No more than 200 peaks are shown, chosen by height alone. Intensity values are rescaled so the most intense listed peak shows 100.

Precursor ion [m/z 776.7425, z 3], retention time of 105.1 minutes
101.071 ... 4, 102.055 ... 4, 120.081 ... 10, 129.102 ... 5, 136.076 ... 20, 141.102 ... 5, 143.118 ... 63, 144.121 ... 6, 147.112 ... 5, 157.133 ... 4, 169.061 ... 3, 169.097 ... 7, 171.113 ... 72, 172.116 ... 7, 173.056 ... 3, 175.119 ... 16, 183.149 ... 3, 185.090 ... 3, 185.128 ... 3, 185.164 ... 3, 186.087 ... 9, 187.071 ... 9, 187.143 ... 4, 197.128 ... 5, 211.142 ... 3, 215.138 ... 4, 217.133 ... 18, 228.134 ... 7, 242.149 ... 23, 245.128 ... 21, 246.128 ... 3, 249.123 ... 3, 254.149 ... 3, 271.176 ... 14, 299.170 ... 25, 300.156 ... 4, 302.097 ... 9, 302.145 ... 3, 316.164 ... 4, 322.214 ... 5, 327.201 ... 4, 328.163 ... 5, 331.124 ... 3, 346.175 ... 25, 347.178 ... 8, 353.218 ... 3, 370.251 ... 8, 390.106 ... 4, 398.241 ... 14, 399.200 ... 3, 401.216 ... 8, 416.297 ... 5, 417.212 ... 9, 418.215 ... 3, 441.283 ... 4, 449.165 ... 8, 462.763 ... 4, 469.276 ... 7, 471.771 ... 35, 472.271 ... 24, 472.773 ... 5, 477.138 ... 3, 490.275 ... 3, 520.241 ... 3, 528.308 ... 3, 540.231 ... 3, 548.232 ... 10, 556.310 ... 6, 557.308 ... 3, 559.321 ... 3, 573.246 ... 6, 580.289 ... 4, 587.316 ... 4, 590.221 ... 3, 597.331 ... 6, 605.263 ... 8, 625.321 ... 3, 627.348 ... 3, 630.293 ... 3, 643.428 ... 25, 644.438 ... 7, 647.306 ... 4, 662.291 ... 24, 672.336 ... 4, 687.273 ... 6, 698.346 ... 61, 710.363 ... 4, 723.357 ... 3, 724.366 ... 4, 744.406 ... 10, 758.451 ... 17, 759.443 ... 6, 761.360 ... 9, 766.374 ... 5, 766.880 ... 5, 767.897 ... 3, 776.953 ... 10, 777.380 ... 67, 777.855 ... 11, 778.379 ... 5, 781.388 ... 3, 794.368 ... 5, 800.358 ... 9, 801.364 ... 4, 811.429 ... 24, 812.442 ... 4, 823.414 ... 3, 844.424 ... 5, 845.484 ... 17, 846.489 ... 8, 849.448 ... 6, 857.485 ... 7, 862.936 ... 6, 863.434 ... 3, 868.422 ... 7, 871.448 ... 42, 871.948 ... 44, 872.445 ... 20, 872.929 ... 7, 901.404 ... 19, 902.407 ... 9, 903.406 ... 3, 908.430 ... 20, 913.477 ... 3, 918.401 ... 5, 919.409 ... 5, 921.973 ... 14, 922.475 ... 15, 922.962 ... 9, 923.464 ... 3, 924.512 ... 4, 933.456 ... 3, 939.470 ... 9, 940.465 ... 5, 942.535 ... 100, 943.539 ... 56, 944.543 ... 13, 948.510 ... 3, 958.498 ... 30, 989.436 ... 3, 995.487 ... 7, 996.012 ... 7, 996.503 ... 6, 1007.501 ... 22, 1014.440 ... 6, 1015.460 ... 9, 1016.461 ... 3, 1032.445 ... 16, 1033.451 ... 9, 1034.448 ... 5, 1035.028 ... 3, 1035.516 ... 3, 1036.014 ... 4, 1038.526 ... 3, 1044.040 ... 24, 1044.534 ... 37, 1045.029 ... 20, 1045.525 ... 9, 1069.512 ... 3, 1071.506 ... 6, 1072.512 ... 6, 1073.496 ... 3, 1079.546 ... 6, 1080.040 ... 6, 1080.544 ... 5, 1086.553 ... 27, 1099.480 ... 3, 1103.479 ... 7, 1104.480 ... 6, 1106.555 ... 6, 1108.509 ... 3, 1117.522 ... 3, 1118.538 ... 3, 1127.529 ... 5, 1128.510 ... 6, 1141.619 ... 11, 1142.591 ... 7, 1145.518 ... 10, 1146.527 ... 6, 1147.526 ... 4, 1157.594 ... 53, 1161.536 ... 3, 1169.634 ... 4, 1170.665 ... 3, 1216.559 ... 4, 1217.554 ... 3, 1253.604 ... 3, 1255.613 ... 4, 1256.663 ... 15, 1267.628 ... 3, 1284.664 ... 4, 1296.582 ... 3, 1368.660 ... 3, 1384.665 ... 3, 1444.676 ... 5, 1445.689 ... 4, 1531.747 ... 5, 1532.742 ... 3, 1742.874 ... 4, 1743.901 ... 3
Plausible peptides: {"GIAPFTPLSC(+57.02)DNLPSN(+0.98)GAVLKR": "99%"}
PTMs: carbamidomethylation on C10 and deamidation on N16
Bonds covered: 12 of 21
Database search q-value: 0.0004
Residues the ladder does not order: G1-I2, P4-F5, P7-L8, S9-N12, G17-V19, L20-K21
Fragment matches:
| m/z | ion |
|---|---|
| 942.54 | y9 |
| 171.11 | b2 |
| 143.12 | a2 |
| 943.54 | y9 isotope |
| 871.95 | y16++ isotope |
| 871.45 | y16++ |
| 1044.53 | y19++ isotope |
| 471.77 | y9++ |
| 346.18 | internal PFT |
| 643.43 | y6 |
| 1044.04 | y19++ |
| 472.27 | y9++ isotope |
| 242.15 | b3 |
| 872.45 | y16++ 2nd isotope |
| 1045.03 | y19++ 2nd isotope |
| 758.45 | y7 |
| 845.48 | y8 |
| 175.12 | y1 |
| 922.48 | y17++ isotope |
| 921.97 | y17++ |
| 944.54 | y9 2nd isotope |
| 120.08 | imm F |
| 1045.53 | y19++ 3rd isotope |
| 417.21 | internal APFT |
| 846.49 | y8 isotope |
| 347.18 | internal PFT isotope |
| 172.12 | b2 isotope |
| 228.13 | internal GAV |
| 687.27 | internal PLSC(+57.02)DN |
| 862.94 | y16-NH3++ |
| 556.31 | internal PFTPL |
| 1079.55 | y20++ |
| 1080.04 | y20++ isotope |
| 144.12 | a2 isotope |
| 766.37 | y14++ |
| 416.30 | y3 |
| 1080.54 | y20++ 2nd isotope |
| 472.77 | y9++ 2nd isotope |
| 1531.75 | y14 |
| 322.21 | y6++ |
| 328.16 | internal PFT-H2O |
| 766.88 | y14++ isotope |
| 924.51 | y9-H2O |
| 1036.01 | y19-NH3++ isotope |
| 587.32 | b6 |
| 316.16 | internal APF |
| 390.11 | internal C(+57.02)DN |
| 462.76 | y9-H2O++ |
| 559.32 | a6 |
| 863.43 | y16-NH3++ isotope |
| 1035.03 | y19-H2O++ |
| 1035.52 | y19-NH3++ |
| 418.22 | internal APFT isotope |
| 1368.66 | b13-H2O |
| 1532.74 | y14 isotope |
| 331.12 | internal SN(+0.98)GA |
| 528.31 | y10++ |
| 477.14 | internal SC(+57.02)DN |

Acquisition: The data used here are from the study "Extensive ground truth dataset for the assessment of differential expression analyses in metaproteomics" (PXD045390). The digest was prepared with trypsin. Instrument: Orbitrap Exploris 480; fragmentation: HCD.